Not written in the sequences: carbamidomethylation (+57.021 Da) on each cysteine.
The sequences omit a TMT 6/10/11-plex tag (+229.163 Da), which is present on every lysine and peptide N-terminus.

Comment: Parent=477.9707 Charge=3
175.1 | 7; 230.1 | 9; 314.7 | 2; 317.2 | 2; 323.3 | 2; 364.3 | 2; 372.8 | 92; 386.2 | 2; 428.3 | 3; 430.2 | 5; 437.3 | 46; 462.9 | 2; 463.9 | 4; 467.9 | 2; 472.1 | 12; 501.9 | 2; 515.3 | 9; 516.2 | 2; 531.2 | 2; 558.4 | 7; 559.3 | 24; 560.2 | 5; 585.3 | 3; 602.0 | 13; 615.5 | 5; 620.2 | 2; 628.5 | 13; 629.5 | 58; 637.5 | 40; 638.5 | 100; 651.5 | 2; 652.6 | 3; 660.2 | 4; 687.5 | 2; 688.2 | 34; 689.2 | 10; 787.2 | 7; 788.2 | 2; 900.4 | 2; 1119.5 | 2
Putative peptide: SIEEVIKR
How sure: 0.99
PTMs: only the fixed ones
Formula: C58[13C]8H116N14[15N]2O18
Calculated monoisotopic mass: 1430.8863 Da
Mass error: +2.8 ppm
Explained intensity: 63%
Bond coverage: 7 of 7
Protein: Retinaldehyde dehydrogenase 3 (ALDH1A3, P47895)
Residues: 424-431
Protein's organism: Homo sapiens
Precursor neutral mass: 1430.890 Da
Peaks accounted for: y1 = 175.1 | b1 = 317.2 | y4++ = 372.8 | y5-H2O++ = 428.3 | b2 = 430.2 | y5++ = 437.3 | parent-H2O+++ = 472.1 | y6++ = 501.9 | y2-NH3 = 515.3 | y2-NH3 isotope = 516.2 | a3 = 531.2 | y7++ = 558.4 | b3 = 559.3 | b3 isotope = 560.2 | y3-NH3 = 628.5 | b7++ = 629.5 | b4 = 688.2 | b4 isotope = 689.2 | b5 = 787.2 | b5 isotope = 788.2 | b6 = 900.4

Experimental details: The sample originates from Homo sapiens. Conditions of this sample: material: cultured cells (cell lysate); medium: RPMI with 10% FBS. Protease used: trypsin. Mass spectrometer: Orbitrap Fusion Lumos. Fragmentation method: CID. Fragments were measured at unit resolution, so match them within 0.5 m/z.